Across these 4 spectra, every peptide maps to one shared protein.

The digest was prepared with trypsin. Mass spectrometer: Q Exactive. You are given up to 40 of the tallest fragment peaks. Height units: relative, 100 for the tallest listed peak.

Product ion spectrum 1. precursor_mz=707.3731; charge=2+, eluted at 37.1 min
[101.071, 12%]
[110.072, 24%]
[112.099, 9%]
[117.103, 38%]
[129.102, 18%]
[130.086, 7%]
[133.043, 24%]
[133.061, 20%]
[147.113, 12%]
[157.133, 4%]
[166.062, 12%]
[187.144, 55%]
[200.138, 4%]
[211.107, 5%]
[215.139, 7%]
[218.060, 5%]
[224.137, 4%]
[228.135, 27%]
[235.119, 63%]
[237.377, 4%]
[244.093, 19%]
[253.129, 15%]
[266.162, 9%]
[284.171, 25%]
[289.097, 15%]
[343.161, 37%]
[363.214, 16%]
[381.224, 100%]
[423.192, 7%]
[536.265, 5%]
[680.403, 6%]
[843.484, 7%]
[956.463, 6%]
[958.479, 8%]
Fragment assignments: immonium Q = 101.07 | immonium H = 110.07 | y1-H2O = 129.10 | y1-NH3 = 130.09 | y1 = 147.11 | a2 = 200.14 | b2-NH3 = 211.11 | b2 = 228.14 | int. PH = 235.12 | int. QD = 244.09 | y2-H2O = 266.16 | y2 = 284.17 | b3 = 343.16 | y3-H2O = 363.21 | y3 = 381.22 | y6 = 680.40
Plausible peptides:
- VQDIDYSVIPHK [99%]

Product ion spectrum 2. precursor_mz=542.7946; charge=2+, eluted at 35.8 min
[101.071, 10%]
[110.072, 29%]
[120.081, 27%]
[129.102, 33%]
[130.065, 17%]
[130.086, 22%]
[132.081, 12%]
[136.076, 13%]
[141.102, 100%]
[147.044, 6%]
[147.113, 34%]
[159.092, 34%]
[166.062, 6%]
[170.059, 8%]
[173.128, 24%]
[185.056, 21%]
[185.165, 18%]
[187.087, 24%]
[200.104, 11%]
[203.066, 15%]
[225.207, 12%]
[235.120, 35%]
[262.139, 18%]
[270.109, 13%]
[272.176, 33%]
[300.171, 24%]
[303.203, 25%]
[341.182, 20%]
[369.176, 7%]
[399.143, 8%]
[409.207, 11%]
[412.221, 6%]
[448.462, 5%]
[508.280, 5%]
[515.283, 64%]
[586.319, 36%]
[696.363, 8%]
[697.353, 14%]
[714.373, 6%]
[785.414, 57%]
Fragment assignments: immonium Q = 101.07 | y1-H2O = 129.10 | y1-NH3 = 130.09 | y1 = 147.11 | immonium W = 159.09 | int. AQ = 200.10 | int. PDG = 270.11 | a2 = 272.18 | b2 = 300.17 | y3 = 303.20 | int. PDGV = 369.18 | y5 = 515.28 | y6 = 586.32 | y7-H2O = 696.36 | y7-NH3 = 697.35 | y7 = 714.37 | y8 = 785.41
Plausible peptides:
- LWAQAPDGVK [99%]

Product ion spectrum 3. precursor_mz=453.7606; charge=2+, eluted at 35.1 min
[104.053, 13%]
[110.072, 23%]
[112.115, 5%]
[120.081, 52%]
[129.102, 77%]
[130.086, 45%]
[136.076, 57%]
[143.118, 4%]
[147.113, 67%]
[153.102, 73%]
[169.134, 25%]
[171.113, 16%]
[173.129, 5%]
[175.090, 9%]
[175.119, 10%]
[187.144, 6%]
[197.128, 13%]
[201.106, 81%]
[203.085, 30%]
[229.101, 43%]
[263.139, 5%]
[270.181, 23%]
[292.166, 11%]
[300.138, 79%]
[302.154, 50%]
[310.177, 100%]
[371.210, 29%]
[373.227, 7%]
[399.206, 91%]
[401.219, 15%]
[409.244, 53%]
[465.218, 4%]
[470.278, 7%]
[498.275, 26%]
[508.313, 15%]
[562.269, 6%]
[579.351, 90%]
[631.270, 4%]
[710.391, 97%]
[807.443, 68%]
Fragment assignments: immonium M = 104.05 | y1-H2O = 129.10 | y1-NH3 = 130.09 | immonium Y = 136.08 | int. AV-CO = 143.12 | y1 = 147.11 | a2 = 169.13 | int. AV = 171.11 | int. MA-CO = 175.09 | b2 = 197.13 | int. PM-CO = 201.11 | int. MA = 203.09 | int. PM = 229.10 | int. VY = 263.14 | int. AVV = 270.18 | y2-H2O = 292.17 | int. PMA = 300.14 | int. MAV = 302.15 | y2 = 310.18 | a4 = 371.21 | b4 = 399.21 | int. MAVV = 401.22 | y3 = 409.24 | a5 = 470.28 | b5 = 498.28 | y4 = 508.31 | y5 = 579.35 | y6 = 710.39 | y7 = 807.44
Plausible peptides:
- VPMAVVYK [99%]

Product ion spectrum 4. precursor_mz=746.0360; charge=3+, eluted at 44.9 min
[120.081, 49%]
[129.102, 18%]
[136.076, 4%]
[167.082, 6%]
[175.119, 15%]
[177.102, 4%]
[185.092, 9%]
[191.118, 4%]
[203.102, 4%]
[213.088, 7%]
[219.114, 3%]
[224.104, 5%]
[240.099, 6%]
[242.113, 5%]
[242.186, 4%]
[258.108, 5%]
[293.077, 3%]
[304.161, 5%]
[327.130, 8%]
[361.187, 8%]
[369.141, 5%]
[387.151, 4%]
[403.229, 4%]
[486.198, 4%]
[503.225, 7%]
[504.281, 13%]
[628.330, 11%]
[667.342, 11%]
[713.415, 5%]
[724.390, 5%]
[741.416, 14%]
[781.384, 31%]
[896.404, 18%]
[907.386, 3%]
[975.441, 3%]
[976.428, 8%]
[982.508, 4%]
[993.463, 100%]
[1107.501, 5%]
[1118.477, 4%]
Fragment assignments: immonium F = 120.08 | immonium Y = 136.08 | int. PS-H2O = 167.08 | y1 = 175.12 | int. PS = 185.09 | int. PD = 213.09 | int. PSG-H2O = 224.10 | int. EQ-H2O = 240.10 | int. PSG = 242.11 | b2 = 242.19 | int. EQ = 258.11 | y2 = 304.16 | int. NPD = 327.13 | int. EQE-H2O = 369.14 | int. EQE = 387.15 | y3 = 403.23 | int. PSGFN = 503.23 | y4 = 504.28 | b5 = 628.33 | y5 = 667.34 | a6 = 713.42 | b6-NH3 = 724.39 | b6 = 741.42 | y6 = 781.38 | y7 = 896.40 | y8-H2O = 975.44 | y8-NH3 = 976.43 | y8 = 993.46 | y9 = 1107.50
Plausible peptides:
- LKEQEIPSGFNPDNYTVER [99%]

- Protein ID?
  Protease 2 (ptrB, S5ZKZ4, Treponema pedis).

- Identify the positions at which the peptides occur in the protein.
  VQDIDYSVIPHK (302-313), LKEQEIPSGFNPDNYTVER (439-457), LWAQAPDGVK (458-467), VPMAVVYK (468-475).

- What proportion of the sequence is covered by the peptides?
  7% of the sequence (49 out of 715 residues).